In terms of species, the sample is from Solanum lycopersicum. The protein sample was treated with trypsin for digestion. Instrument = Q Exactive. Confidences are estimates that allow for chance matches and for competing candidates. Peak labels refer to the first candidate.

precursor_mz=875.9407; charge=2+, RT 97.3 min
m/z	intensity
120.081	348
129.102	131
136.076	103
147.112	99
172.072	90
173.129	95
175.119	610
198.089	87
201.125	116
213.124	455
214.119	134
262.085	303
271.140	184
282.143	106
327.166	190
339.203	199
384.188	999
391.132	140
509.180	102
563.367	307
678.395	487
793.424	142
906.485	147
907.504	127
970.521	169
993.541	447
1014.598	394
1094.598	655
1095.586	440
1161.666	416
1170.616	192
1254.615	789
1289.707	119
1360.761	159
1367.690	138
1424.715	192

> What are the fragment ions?
120.081 (imm. F), 172.072 (NG internal), 173.129 (SI-28 internal), 175.119 (y1), 201.125 (SI internal), 213.124 (b2), 214.119 (VN internal), 262.085 (C(+57.02)T internal), 271.140 (VNG internal), 327.166 (b3), 384.188 (b4), 563.367 (y4), 678.395 (y5), 793.424 (y6), 993.541 (y8), 1254.615 (y10), 1367.690 (y11), 1424.715 (y12)

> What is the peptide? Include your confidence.
(+42.01)-AVNGLC(+57.02)TSIDDFLKR (99%)

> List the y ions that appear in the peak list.
y1, y4, y5, y6, y8, y10, y11 and y12.

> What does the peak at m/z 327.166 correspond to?
The ion b3 gives the peak at m/z 327.166; it corresponds to the first 3 residues (AVN), charge 1+.

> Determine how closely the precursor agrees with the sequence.
The error is -2.9 ppm, given a calculated m/z of 875.9433.

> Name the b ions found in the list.
b2, b3 and b4.